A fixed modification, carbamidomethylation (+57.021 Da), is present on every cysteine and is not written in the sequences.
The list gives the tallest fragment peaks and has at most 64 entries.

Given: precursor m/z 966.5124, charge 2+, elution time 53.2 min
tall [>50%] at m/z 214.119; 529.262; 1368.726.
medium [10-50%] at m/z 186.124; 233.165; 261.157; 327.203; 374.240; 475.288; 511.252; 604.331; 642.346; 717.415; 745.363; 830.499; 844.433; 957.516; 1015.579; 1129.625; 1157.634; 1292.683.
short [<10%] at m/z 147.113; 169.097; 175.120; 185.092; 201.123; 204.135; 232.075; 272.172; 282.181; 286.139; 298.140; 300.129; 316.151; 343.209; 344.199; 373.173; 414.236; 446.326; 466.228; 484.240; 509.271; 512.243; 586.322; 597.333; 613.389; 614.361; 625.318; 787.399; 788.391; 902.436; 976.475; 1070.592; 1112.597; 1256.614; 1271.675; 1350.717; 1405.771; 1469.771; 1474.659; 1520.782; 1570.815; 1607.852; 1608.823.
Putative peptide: FLTTTPNSLLVSWQ(deam)APR (95%)
Mods: deamidation on Q14
Explained intensity: 31%
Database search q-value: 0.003
Source protein: Fibronectin (Fn1, P11276)
Location: 2001-2017
Species: Mus musculus
Neutral mass: 1931.010 Da
Order taken from the database: F1-L2, S12-Q14
Fragment ions:
y1	175.12
y2	272.17
y3	343.21
y6	745.36
y7	844.43
y8	957.52
y9	1070.59
y10	1157.63
y11	1271.68
y12	1368.73
y13	1469.77
y14	1570.82
b2	261.16
y12-H2O	1350.72
b3-H2O	344.20
a2	233.17
internal Q(deam)AP	298.14

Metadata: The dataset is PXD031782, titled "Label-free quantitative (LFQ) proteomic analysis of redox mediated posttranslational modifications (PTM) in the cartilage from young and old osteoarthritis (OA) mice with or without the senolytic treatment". Species: Mus musculus. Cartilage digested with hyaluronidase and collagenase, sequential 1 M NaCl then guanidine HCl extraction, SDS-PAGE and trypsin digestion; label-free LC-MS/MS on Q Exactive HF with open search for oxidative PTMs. Recorded for this sample: strain: C57BL/6; material: knee joint cartilage; health: osteoarthritis (anterior cruciate ligament transection). Digested with trypsin. For these measurements the instrument was Q Exactive HF.